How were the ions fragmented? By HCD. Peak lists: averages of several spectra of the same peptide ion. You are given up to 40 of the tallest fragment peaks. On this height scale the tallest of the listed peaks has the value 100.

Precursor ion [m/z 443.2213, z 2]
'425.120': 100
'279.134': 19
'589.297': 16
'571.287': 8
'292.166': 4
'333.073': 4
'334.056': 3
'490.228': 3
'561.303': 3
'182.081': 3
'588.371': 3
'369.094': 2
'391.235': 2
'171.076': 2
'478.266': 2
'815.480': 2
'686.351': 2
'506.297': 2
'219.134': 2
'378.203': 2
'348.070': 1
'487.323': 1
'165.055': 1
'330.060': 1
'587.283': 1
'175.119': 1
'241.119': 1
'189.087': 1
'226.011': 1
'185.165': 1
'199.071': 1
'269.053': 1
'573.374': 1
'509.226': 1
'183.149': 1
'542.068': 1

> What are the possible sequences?
- ESYKVPY 0.99

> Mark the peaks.
* 182.081 = y1
* 189.087 = a2
* 199.071 = b2-H2O
* 279.134 = y2
* 378.203 = y3
* 391.235 = YKV internal
* 478.266 = SYKV internal
* 490.228 = b4-H2O
* 506.297 = y4
* 589.297 = b5-H2O
* 686.351 = b6-H2O

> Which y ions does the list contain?
y1, y2, y3 and y4.

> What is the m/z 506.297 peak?
Ion y4 is the peak at m/z 506.297: the last 4 residues (KVPY), charge 1+.